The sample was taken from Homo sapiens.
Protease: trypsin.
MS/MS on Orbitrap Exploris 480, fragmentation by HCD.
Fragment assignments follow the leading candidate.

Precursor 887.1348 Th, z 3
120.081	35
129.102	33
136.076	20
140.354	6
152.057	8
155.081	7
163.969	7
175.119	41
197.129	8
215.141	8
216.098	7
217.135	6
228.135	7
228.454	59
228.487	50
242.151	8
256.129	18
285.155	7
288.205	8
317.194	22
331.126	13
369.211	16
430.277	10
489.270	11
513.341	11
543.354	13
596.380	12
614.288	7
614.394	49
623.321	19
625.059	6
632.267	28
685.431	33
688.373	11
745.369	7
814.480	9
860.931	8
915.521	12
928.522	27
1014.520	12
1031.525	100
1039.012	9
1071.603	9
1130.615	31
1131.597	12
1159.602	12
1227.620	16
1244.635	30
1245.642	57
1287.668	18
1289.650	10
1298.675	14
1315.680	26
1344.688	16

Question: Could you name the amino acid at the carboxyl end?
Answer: R, that is, arginine.

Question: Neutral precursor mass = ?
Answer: Take the m/z, subtract 1.00728, multiply what remains by 3, and you get 2658.383 Da.

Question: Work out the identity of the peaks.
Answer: 175.119 is y1, 317.194 is y3, 430.277 is y4, 543.354 is y5, 685.431 is y7, 814.480 is y8, 928.522 is y9, 1031.525 is y10, 1244.635 is y12, 1315.680 is y13, 513.341 is b5, 614.394 is b6, 915.521 is b9, 1130.615 is b12, 1245.642 is b13, 623.321 is b13++, 1014.520 is y10-NH3, 1298.675 is y13-NH3, 596.380 is b6-H2O, 1227.620 is b13-H2O, 155.081 is internal PG, 216.098 is internal SGA, 256.129 is internal TPG, 285.155 is internal VAN, 331.126 is internal SGAD, 369.211 is internal LTPG, 120.081 is imm(F)

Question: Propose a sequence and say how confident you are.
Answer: KLASLTPGFSGADVANVCNEAALIAAR (very high, 99%)

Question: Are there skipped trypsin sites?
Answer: No cut occurred after K1, so the count is 1.